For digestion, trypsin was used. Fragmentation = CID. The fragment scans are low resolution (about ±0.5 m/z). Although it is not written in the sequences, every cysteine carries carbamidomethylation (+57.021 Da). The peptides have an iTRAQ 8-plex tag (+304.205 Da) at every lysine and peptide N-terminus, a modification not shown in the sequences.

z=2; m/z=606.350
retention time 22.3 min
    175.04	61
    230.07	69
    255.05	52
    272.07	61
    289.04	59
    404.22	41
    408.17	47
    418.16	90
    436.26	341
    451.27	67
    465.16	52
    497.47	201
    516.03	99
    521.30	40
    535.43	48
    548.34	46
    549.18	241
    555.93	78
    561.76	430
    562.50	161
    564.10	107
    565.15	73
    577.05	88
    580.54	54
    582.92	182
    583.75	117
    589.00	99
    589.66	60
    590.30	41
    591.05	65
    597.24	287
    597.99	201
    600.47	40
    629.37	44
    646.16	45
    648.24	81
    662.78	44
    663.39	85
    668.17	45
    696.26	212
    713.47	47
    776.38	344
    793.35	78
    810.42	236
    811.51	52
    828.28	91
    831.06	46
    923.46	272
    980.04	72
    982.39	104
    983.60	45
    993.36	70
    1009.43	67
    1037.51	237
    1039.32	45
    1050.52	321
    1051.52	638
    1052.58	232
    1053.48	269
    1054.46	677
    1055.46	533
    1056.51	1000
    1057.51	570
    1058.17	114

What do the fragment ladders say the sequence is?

The precursor sits at m/z 606.350 with charge 2+, so the neutral mass is 1210.685 Da.

Take water plus a proton (19.018) as the start and read the y series from the C-terminus:
y1 175.04: +156.02 = R
y2 289.04: +114.00 = N
y? 663.39: +374.35 = a stretch that the mass alone does not identify
y? 776.38: +112.99 = L/I
MH+ exceeds the last y ion by 435.31, corresponding to M with the terminal +304.21

Beginning at a proton (1.007), read the b ions from the N-terminus:
b1 436.26: +435.25 = M with the terminal +304.21
b2 549.18: +112.92 = L/I
b3 696.26: +147.08 = F
b4 810.42: +114.16 = N
b5 923.46: +113.04 = L/I
b6 1037.51: +114.05 = N
How far from the last b ion to MH+ minus water? 156.17 = R

So the match is MLFNINR, and its mass works out to 1210.680 Da. The steps do not tell L from I, so the letters chosen there are not shown by the ladders.

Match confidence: almost certain
Explained peaks:
| m/z | ion |
|---|---|
| 776.38 | y6 |
| 436.26 | b1 |
| 597.24 | prec-H2O(2+) |
| 923.46 | b5 |
| 549.18 | b2 |
| 1037.51 | b6 |
| 810.42 | b4 |
| 696.26 | b3 |
| 663.39 | y5 |
| 793.35 | b4-NH3 |
| 272.07 | y2-NH3 |
| 175.04 | y1 |
| 289.04 | y2 |
| 811.51 | b4 iso1 |
| 408.17 | a1 |
| 521.30 | a2 |